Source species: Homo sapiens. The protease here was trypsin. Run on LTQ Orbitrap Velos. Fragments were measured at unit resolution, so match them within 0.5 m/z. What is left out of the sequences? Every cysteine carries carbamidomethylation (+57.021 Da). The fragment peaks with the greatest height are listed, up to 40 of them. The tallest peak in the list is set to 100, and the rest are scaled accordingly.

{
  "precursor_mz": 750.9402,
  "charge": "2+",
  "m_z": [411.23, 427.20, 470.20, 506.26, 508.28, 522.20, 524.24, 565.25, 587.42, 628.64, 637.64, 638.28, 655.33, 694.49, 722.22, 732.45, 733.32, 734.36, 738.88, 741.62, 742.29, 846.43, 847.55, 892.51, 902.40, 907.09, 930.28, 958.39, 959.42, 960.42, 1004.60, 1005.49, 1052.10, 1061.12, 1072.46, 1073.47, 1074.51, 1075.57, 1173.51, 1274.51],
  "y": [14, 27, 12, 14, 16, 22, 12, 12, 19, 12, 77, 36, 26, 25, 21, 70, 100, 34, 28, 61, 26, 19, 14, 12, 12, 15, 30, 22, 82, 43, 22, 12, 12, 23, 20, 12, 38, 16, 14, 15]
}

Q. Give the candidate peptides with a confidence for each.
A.
  LLTTIGK[Label:2H(4)]DLDFEK[Label:2H(4)]: 0.99

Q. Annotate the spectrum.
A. 427.20 (y3), 655.33 (y5), 902.40 (y7), 959.42 (y8), 1072.46 (y9), 1173.51 (y10), 587.42 (y10²⁺), 1274.51 (y11), 637.64 (y11²⁺), 694.49 (y12²⁺), 846.43 (b8), 1074.51 (b10), 411.23 (b4-H2O), 524.24 (b5-H2O), 741.62 (precursor-H2O²⁺), 960.42 (y8+i), 1073.47 (y9+i), 1075.57 (b10+i)

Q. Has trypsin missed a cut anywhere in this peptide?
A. None were missed.

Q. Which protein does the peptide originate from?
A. Eukaryotic translation initiation factor 4 gamma 3 (EIF4G3, O43432), residues 932 to 944 (shared; other genes: 1).

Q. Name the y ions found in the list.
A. y3, y5, y7, y8, y9, y10, y11 and y12.